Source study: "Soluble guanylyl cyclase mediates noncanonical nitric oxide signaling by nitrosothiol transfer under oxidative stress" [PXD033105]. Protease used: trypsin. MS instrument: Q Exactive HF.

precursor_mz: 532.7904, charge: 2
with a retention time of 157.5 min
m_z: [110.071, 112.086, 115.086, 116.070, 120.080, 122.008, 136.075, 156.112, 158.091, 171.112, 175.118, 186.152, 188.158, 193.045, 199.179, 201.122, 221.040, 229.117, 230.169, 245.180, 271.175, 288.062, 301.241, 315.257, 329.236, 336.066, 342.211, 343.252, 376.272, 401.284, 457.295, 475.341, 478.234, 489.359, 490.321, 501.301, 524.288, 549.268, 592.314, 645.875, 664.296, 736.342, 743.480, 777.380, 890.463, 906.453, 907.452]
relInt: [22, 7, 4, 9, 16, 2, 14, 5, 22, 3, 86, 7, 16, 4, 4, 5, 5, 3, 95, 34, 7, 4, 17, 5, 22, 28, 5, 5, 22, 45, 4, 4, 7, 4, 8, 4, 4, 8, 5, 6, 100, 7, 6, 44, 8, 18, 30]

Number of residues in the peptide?
It has 7 residues.

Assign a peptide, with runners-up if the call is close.
[TMT6plex]-VC[Methylthio]ADLIR [0.99]

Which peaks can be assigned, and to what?
mz,ion
175.118,y1
401.284,y3
736.342,y6
329.236,b1
478.234,b2
549.268,b3
664.296,b4
777.380,b5
890.463,b6
158.091,y1-NH3
271.175,y2-NH3
301.241,a1
193.045,C[Methylthio]A-CO internal
201.122,DL-CO internal
221.040,C[Methylthio]A internal
229.117,DL internal
336.066,C[Methylthio]AD internal
112.086,R-NH3 immonium
230.169,whole tag